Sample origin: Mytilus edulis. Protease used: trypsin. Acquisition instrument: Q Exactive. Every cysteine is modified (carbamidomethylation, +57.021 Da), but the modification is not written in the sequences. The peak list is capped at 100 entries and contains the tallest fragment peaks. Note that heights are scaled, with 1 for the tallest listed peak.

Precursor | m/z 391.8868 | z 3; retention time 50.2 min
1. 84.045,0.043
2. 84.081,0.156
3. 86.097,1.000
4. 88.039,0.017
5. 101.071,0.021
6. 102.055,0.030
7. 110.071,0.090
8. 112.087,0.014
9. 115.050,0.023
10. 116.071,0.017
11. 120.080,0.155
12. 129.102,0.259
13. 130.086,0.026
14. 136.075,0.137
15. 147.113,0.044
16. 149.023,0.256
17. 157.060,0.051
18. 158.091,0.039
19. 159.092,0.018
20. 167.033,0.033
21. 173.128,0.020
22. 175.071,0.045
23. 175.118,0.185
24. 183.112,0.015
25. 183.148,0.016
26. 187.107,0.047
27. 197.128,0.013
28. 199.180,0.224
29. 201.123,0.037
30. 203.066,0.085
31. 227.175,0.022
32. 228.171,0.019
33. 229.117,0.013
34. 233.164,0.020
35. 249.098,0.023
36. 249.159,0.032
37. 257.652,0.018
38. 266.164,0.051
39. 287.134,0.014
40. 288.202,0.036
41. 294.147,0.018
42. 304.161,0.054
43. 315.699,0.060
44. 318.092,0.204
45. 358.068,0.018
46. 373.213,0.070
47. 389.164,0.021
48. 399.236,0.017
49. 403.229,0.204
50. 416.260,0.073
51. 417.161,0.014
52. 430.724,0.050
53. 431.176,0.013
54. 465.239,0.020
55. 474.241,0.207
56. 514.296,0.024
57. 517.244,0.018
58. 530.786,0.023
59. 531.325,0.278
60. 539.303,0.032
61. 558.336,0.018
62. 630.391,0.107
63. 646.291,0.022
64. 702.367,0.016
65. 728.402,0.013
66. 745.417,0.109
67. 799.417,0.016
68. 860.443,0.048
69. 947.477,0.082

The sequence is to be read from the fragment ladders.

Since the precursor at m/z 391.8868 has charge 3+, its neutral mass is 1172.639 Da.

y series (read from the C-terminus; start 19.018, water plus a proton):
y1 175.118: +156.100 = R
y2 304.161: +129.043 = E
y3 403.229: +99.068 = V
y4 531.325: +128.096 = K
y5 630.391: +99.066 = V
y6 745.417: +115.026 = D
y7 860.443: +115.026 = D
y8 947.477: +87.034 = S
Remainder from the last y ion to MH+: 226.17 = tentatively L/I + L/I

So far the sequence reads [226.17 Da]SDDVKVER, with masses in place of the unread parts.

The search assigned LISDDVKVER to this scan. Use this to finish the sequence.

The gap of 226.17 is LI, calculated 226.168.
Whole peptide: calculated 1172.640 Da, measured 1172.639.

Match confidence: secure, 99%
Fragment assignments: 86.097: imm L/I, 531.325: y4, 199.180: a2, 474.241: y8^2+, 318.092: int(SDD), 403.229: y3, 175.118: y1, 84.081: imm K-NH3, 745.417: y6, 630.391: y5, 203.066: int(SD), 947.477: y8, 373.213: y6^2+, 315.699: y5^2+, 304.161: y2, 266.164: y4^2+, 430.724: y7^2+, 860.443: y7, 175.071: int(SD-CO), 84.045: imm E-H2O, 158.091: y1-NH3, 201.123: int(IS), 102.055: imm E, 514.296: y4-NH3, 530.786: y9^2+, 227.175: b2, 465.239: y8-H2O^2+, 173.128: int(IS-CO), 228.171: int(VK), 257.652: y4-NH3^2+, 88.039: imm D, 183.112: int(IS-H2O), 287.134: y2-NH3, 417.161: int(SDDV), 112.087: imm R-NH3, 229.117: int(VE), 431.176: int(ISDD)